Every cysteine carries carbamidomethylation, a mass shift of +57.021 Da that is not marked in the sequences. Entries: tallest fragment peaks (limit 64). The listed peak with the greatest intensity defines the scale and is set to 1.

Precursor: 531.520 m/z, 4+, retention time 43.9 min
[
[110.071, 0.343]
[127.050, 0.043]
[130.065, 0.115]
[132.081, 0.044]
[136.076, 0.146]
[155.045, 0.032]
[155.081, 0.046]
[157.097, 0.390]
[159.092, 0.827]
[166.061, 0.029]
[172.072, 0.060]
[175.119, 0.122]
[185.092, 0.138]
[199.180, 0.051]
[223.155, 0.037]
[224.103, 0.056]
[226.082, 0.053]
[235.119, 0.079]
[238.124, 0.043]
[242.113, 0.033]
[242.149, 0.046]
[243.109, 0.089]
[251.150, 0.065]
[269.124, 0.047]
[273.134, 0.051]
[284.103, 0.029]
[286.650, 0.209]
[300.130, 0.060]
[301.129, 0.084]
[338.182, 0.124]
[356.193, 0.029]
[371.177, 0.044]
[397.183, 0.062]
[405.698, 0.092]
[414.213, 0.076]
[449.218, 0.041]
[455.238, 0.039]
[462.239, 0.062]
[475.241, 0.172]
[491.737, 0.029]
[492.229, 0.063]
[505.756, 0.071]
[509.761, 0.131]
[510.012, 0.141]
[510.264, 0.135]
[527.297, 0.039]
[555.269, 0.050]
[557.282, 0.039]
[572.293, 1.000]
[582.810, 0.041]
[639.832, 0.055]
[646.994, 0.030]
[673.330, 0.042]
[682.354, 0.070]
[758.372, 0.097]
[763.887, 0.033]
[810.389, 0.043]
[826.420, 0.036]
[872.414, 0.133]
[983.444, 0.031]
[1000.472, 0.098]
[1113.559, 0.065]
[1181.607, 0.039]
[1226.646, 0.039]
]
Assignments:
- y(1) +R, 175.119
- y(2) +Y, 338.182
- y(3) +H, 475.241
- y(3)^2, 238.124
- y(4) +P, 572.293
- y(4)^2, 286.650
- y(5) +W, 758.372
- y(6) +N, 872.414
- y(7) +Q, 1000.472
- y(8) +I, 1113.559
- y(8)^2, 557.282
- y(9) +L, 1226.646
- y(10)^2 +H, 682.354
- y(10)^3, 455.238
- y(11)^2 +Y, 763.887
- y(15)^3, 646.994
- y(16)^4 +P, 509.761
- b(2) +SP, 185.092
- b(3) +G, 242.113
- b(8)^2, 449.218
- b(9)^2 +L, 505.756
- y(4)-NH3, 555.269
- y(5)-NH3^2, 371.177
- y(7)-NH3, 983.444
- y(7)-NH3^2, 492.229
- b(3)-H2O, 224.103
- a(2), 157.097
- internal PG, 155.081
- internal GN, 172.072
- internal HL-CO, 223.155
- internal PH, 235.119
- internal QL, 242.149
- internal NQ, 243.109
- internal HL, 251.150
- internal PGN, 269.124
- internal YH-CO, 273.134
- internal GNQ, 300.130
- internal YH, 301.129
- internal NQL, 356.193
- internal PGNQ, 397.183
- internal LYH, 414.213
- internal PGNQL, 510.264
- internal LYHL, 527.297
- internal PGNQLY, 673.330
- imm H, 110.071
- imm Y, 136.076
- imm W, 159.092
- y(16)^4 iso1, 510.012
Best hit: SPGNQLYHLIQNWPHYR
Certainty: 0.99
PTMs: none | Elemental formula: C98H139N29O25 | Calculated mass: 2122.0497 Da | Share of listed intensity explained: 88% | Order not shown by the fragments: N4-L6

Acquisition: Sampled organism(s): Homo sapiens. Recorded for this sample: material: urine; clinical group: healthy; extract: protein fraction (ultrafiltration retentate, digested); fraction: fraction 7-9; method: LC-MS/MS, Q Exactive. For these spectra the fragmentation method was HCD.